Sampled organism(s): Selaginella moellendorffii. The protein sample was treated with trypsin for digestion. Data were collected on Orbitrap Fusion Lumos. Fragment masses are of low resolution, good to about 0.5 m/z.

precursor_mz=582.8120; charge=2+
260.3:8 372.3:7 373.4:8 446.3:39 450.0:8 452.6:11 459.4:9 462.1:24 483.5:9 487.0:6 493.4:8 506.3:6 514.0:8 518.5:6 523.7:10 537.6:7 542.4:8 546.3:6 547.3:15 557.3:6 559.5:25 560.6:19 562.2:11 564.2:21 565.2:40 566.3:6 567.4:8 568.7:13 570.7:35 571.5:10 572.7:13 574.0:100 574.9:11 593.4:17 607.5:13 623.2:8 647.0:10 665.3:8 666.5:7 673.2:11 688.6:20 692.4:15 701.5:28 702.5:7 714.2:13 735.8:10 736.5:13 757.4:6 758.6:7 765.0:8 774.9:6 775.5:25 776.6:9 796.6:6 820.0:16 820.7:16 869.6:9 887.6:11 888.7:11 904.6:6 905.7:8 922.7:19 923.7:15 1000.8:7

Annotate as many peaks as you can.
{"y2": 260.3, "y4": 446.3, "b4-18": 459.4, "y8(2+)": 462.1, "y9(2+)": 518.5, "y5": 559.5, "precursor-18(2+)": 574.0, "y6": 688.6, "b6-18": 701.5, "b6-18 isotope": 702.5, "y7-18": 757.4, "y7": 775.5, "b8-18": 887.6, "y8-18": 904.6, "y8": 922.7, "b9-18": 1000.8}

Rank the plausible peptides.
ELFSEIGELK - 0.99

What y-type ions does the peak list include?
y2, y4, y5, y6, y7, y8 and y9.

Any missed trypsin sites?
No site was missed.